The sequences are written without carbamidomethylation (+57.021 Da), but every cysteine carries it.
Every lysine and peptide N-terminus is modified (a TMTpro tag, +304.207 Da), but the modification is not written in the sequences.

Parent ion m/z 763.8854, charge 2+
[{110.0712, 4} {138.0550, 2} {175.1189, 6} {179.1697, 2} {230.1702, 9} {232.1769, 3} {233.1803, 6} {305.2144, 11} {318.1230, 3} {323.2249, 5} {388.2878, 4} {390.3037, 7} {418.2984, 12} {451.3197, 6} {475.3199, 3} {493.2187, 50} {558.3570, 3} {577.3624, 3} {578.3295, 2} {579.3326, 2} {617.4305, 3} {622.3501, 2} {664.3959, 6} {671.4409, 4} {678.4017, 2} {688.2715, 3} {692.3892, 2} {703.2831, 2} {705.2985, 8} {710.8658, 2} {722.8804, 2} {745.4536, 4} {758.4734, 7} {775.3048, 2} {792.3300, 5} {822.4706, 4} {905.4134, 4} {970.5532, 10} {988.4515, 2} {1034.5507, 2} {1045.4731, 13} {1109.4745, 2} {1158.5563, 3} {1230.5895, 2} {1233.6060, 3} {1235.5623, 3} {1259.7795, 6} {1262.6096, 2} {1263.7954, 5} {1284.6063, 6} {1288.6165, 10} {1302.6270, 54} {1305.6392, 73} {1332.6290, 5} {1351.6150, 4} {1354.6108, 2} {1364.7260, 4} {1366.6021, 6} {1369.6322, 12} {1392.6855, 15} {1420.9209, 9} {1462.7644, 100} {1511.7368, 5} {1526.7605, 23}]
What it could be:
#1 LGM(ox)LSPDGTCR 99%
Chemical formula: C56[13C]7H108N16[15N]2O21S2; Monoisotopic mass: 1525.7553 Da; Matched intensity: 32%; Bond coverage: 7 of 10; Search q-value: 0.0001; From protein: Fatty acid synthase (Fasn, P12785); Location: 203-213; Organism: Rattus norvegicus; Measured neutral mass: 1525.756 Da
Matched peaks:
* 175.1189 = y1
* 305.2144 = intact tag
* 318.1230 = y2-NH3
* 390.3037 = a1
* 418.2984 = b1
* 475.3199 = b2
* 493.2187 = y4
* 558.3570 = b3-CH4SO
* 622.3501 = b3
* 671.4409 = b4-CH4SO
* 688.2715 = y6-NH3
* 705.2985 = y6
* 758.4734 = b5-CH4SO
* 775.3048 = y7-NH3
* 792.3300 = y7
* 822.4706 = b5
* 905.4134 = y8
* 970.5532 = b7-CH4SO
* 988.4515 = y9-CH4SO
* 1034.5507 = b7
* 1045.4731 = y10-CH4SO
* 1109.4745 = y10
* 1526.7605 = precursor

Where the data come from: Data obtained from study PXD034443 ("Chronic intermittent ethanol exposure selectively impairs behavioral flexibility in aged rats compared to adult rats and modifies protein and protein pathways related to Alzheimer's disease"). Sample: Rattus norvegicus. The sample: material: hippocampus; time: aged (70 weeks old at start); tmt mix: ethanol gavage and water gavage rats; fraction: 3. The peptides come from proteins digested with trypsin. Instrument for these spectra: Q Exactive HF.